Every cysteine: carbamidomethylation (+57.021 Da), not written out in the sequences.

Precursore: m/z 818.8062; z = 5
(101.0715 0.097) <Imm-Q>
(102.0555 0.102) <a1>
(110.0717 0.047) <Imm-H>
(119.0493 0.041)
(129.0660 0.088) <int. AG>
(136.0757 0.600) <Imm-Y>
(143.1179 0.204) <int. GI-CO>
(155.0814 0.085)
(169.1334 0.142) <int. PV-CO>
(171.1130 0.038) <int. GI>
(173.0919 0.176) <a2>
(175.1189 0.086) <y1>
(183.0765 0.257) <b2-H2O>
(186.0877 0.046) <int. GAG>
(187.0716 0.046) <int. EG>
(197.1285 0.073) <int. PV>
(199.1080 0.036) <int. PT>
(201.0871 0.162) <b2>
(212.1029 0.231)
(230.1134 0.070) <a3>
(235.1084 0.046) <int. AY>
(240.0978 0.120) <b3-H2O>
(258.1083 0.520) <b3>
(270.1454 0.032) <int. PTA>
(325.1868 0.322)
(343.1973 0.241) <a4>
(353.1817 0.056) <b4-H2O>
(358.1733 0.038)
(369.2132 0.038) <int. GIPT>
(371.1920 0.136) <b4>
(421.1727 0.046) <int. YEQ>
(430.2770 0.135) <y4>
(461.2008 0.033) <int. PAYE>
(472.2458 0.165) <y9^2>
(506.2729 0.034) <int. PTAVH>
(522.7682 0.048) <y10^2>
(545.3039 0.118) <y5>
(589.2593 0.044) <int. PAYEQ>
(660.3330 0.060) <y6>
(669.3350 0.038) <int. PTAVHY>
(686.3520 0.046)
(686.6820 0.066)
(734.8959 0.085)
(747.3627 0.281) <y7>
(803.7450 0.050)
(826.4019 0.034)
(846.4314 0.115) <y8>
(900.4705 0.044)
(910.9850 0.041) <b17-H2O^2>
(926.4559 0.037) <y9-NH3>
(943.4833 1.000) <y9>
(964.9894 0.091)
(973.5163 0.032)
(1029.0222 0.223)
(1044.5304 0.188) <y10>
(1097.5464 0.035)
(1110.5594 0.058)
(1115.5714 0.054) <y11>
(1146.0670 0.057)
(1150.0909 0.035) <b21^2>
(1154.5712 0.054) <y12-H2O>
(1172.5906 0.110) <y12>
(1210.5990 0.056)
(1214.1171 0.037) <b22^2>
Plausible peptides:
1. EAGIPTAVHYPRPIHAQPAYEQYAEGAGATPVSDDLAAR (90%)
PTMs: none
Theoretical neutral mass: 4088.9981 Da
Share of listed intensity explained: 79%
Protein: DegT/DnrJ/EryC1/StrS aminotransferase family protein (L490_5011, A0ABR4RGA7)
Residues whose order the peaks leave open: E1-A2, P5-E21, Y23-A27, L36-A38

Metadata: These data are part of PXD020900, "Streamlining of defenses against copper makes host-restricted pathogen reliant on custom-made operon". The sample is from Bordetella bronchiseptica. The sample: material: cells; medium: Stainer-Scholte medium. The proteins had been digested by trypsin. MS used: Q Exactive.